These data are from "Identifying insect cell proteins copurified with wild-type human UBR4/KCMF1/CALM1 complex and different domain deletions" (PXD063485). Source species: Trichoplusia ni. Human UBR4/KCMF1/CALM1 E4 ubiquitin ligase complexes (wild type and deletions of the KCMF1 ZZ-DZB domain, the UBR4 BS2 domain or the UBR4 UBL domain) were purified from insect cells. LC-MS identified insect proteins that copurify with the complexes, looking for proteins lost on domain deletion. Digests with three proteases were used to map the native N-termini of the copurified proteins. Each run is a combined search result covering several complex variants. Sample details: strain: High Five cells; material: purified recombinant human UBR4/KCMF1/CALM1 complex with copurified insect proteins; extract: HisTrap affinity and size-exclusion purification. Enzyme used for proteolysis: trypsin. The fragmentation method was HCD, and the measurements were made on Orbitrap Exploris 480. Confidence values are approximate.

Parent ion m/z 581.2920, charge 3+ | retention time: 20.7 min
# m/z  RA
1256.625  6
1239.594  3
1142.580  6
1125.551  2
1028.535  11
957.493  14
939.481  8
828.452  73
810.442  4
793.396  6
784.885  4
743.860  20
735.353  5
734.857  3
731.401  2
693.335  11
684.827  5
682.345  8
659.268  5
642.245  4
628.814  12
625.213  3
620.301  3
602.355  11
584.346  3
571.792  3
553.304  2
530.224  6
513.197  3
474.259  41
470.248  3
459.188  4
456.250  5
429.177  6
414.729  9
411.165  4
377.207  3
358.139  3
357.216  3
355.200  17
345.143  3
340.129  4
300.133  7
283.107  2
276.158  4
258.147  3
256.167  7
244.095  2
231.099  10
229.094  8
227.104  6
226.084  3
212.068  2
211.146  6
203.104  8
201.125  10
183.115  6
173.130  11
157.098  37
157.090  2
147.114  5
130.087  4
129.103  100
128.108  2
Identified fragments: 147.114: y1, 276.158: y2, 377.207: y3, 474.259: y4, 602.355: y5, 731.401: y6, 828.452: y7, 414.729: y7 2+, 957.493: y8, 1028.535: y9, 1142.580: y10, 571.792: y10 2+, 1256.625: y11, 628.814: y11 2+, 693.335: y12 2+, 743.860: y13 2+, 793.396: y14 2+, 157.098: b2, 256.167: b3, 357.216: b4, 130.087: y1-NH3, 258.147: y2-H2O, 456.250: y4-H2O, 584.346: y5-H2O, 810.442: y7-H2O, 939.481: y8-H2O, 470.248: y8-H2O 2+, 1125.551: y10-NH3, 1239.594: y11-NH3, 620.301: y11-NH3 2+, 684.827: y12-NH3 2+, 734.857: y13-H2O 2+, 735.353: y13-NH3 2+, 784.885: y14-NH3 2+, 129.103: a2, 173.130: internal VT-CO, 183.115: internal VT-H2O, 201.125: internal VT, 203.104: internal TE-CO, 226.084: internal EN-H2O, 227.104: internal EP, 229.094: internal NN, 231.099: internal TE, 244.095: internal EN, 300.133: internal NNA, 340.129: internal ENN-H2O, 345.143: internal TEN, 355.200: internal PEK, 358.139: internal ENN, 429.177: internal ENNA, 459.188: internal TENN, 553.304: internal PEKPT, 682.345: internal PEKPTE
Suggested sequence: GVVTENNAEPEKPTEK, high, 99%
PTMs: none | Precursor mass error: +0.7 ppm | Bond coverage: 14 of 15 | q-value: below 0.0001 | Protein match: Maternal protein tudor-like isoform X1 (LOC113498000, A0A7E5VZE7) | Residues: 2336-2351 | Species: Trichoplusia ni | Observed mass: 1740.854 Da